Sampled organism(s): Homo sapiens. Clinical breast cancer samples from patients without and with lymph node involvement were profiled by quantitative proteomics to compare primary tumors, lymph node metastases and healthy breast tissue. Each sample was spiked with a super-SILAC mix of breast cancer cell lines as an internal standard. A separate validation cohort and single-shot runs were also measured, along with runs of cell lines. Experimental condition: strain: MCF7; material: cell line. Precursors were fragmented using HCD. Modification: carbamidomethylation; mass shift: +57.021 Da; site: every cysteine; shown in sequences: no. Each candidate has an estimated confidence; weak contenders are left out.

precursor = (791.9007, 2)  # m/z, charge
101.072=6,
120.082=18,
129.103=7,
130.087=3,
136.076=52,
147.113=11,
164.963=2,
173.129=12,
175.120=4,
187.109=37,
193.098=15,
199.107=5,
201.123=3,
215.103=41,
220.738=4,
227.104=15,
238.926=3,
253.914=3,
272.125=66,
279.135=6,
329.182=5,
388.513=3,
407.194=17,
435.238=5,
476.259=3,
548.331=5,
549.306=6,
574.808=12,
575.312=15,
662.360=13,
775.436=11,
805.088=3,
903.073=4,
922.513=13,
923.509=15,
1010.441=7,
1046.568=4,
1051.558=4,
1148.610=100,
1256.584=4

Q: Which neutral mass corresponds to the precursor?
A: 1581.787 Da. Working: subtract the proton mass 1.00728 from the m/z, then multiply by 2.

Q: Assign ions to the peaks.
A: {"Imm-F": 120.082, "Imm-Y": 136.076, "a2": 187.109, "PE-28 internal": 199.107, "b2": 215.103, "PE internal": 227.104, "b3": 272.125, "y2": 279.135, "y3": 435.238, "y9^2": 574.808, "y9^2 iso1": 575.312, "y5": 662.360, "y6": 775.436, "y7": 922.513, "y7 iso1": 923.509, "y8": 1051.558, "y9": 1148.610}

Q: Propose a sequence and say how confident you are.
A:
- DVGYPEFLNIRPY: 0.99

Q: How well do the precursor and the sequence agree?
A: +2.6 ppm, based on a calculated m/z of 791.8986.

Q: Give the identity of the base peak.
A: The peak at m/z 1148.610 is y9: the last 9 residues (PEFLNIRPY), charge 1+.

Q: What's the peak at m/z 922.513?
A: Peak m/z 922.513 -> y7: the last 7 residues (FLNIRPY), charge 1+.

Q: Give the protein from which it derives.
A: Ubiquitin carboxyl-terminal hydrolase 36 (USP36, Q9P275), residues 342 to 354.